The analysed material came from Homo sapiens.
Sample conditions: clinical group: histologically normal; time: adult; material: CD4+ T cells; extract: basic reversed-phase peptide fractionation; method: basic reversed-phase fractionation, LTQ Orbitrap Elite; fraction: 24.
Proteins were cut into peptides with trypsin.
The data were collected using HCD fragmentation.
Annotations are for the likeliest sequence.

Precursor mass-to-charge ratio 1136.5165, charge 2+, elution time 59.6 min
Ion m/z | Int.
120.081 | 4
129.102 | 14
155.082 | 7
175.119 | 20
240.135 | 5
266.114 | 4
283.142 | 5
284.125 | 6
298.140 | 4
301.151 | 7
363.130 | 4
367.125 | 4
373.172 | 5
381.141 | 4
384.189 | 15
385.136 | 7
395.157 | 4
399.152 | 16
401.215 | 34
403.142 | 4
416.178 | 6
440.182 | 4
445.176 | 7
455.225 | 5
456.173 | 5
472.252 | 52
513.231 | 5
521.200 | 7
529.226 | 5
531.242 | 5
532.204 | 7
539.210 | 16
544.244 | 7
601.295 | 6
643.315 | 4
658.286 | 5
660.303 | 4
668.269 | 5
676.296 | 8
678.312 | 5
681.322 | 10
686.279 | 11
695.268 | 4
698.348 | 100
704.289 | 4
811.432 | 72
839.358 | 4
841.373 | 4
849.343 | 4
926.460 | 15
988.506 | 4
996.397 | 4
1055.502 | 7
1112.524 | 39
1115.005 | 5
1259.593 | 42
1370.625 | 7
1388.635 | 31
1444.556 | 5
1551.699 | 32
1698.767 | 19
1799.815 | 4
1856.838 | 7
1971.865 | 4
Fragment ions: y1 175.119 | y3 401.215 | y4 472.252 | y5 601.295 | y6 698.348 | y7 811.432 | y8 926.460 | y9 1055.502 | y10 1112.524 | y11 1259.593 | y12 1388.635 | y13 1551.699 | y14 1698.767 | y15 1799.815 | y16 1856.838 | y17 1971.865 | b2 301.151 | b3 416.178 | y3-NH3 384.189 | y4-NH3 455.225 | y6-NH3 681.322 | y12-H2O 1370.625 | y14-NH3++ 841.373 | b2-H2O 283.142 | b2-NH3 284.125 | b3-NH3 399.152 | b4-NH3 456.173 | b6-NH3 704.289 | b8-NH3 996.397 | b12-NH3 1444.556 | int(PEA) 298.140 | int(FYE) 440.182 | immonium F 120.081
Leading candidate: (carb)-KEDGTFYEFGEDIPEAPER
ID confidence: good, 90%
Lower-ranked matches: none in contention
Modified residues: carbamylation on the N-terminus
Molecular formula: C100H142N24O37
Bond coverage: 16 of 18
Species: Homo sapiens
Neutral mass: 2271.018 Da
Residues the ladder does not order: K1-E2, P17-E18